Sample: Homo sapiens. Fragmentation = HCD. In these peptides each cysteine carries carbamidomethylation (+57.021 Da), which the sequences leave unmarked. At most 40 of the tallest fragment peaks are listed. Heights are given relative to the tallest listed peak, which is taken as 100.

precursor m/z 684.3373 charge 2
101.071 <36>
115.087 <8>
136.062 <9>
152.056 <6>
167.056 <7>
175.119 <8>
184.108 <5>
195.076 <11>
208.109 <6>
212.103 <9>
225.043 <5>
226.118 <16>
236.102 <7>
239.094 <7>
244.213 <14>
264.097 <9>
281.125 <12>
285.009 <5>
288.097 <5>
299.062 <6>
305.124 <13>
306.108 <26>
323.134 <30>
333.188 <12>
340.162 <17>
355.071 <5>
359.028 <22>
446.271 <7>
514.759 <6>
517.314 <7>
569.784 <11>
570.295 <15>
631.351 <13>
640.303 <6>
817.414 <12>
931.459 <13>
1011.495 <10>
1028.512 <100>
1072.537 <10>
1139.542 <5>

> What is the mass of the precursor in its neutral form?
Neutral mass = 2 × (m/z − 1.00728) = 1366.660 Da.

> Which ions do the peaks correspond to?
175.12 is y1, 333.19 is y3, 446.27 is y4, 517.31 is y5, 631.35 is y6, 817.41 is y8, 931.46 is y9, 1028.51 is y10, 514.76 is y10(2+), 212.10 is b2, 340.16 is b3, 1139.54 is y11-NH3, 569.78 is y11-H2O(2+), 195.08 is b2-NH3, 323.13 is b3-NH3, 184.11 is a2, 226.12 is internal PQ, 101.07 is immonium Q

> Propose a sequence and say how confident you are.
NPQPNGENAISAR
Posterior probability: 0.99